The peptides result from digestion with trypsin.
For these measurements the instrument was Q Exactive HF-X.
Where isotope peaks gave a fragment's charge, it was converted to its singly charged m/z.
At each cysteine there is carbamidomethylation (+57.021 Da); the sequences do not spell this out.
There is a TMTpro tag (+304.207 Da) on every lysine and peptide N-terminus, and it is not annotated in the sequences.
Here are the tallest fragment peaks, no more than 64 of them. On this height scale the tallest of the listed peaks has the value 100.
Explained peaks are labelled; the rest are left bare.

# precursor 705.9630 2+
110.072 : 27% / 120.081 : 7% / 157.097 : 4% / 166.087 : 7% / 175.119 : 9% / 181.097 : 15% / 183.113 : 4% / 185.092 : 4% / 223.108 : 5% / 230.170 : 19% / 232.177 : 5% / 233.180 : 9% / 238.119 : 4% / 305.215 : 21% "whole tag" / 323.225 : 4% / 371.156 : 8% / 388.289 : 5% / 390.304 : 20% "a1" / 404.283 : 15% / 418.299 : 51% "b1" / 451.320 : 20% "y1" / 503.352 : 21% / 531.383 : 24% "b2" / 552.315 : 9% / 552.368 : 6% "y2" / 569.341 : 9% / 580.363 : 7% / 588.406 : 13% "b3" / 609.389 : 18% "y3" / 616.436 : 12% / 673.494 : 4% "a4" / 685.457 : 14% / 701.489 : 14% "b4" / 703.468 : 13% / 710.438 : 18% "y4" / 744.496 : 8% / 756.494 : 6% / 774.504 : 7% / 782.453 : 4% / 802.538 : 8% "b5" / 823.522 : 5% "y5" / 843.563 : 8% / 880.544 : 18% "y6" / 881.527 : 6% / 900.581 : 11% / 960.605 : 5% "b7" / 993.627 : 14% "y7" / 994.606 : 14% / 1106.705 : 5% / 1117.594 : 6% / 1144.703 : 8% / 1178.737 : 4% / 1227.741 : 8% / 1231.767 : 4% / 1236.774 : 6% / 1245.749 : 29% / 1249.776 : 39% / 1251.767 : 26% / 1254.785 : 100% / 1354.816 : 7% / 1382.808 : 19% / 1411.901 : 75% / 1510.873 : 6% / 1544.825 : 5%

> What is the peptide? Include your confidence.
LIGLTGTK (0.99)

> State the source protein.
Protein SCO1 homolog, mitochondrial isoform X1 (LOC103062681, A0A9F3QVH4), residues 189 to 196.

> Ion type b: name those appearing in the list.
b1, b2, b3, b4, b5 and b7.

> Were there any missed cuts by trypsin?
None present.